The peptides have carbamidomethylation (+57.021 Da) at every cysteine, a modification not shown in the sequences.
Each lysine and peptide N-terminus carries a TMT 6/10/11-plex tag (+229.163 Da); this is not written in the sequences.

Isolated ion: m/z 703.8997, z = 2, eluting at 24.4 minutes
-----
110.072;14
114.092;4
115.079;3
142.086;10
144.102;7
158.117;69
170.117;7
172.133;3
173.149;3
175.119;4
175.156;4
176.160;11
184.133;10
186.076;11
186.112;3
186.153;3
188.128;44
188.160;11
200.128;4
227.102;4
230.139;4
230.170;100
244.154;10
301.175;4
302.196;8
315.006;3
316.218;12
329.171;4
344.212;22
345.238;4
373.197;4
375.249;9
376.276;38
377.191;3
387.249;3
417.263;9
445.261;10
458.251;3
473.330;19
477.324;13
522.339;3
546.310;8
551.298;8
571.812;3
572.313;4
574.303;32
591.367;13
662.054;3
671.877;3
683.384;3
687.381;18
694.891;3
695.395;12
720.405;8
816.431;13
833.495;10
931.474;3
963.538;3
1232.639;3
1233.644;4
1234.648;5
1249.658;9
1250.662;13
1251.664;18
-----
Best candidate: NTEIENTK
Confidence: secure, 99%
Alternative assignments: none found
PTMs: only the fixed ones
Calculated mass: 1405.7819 Da
Share of listed intensity explained: 44%
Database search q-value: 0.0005
Precursor neutral mass: 1405.785 Da
Order not shown by the fragments: none
Matched peaks:
intact tag 230.170
a1 316.218
b1 344.212
y1 376.276
a2 417.263
b2 445.261
y2 477.324
a3 546.310
b3 574.303
y3 591.367
b4 687.381
parent-H2O++ 694.891
y4 720.405
b5 816.431
y5 833.495

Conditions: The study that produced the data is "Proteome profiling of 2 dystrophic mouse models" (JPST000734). The sample material stems from Mus musculus. The proteins were cleaved with trypsin. Instrument: Q Exactive; fragmentation: HCD.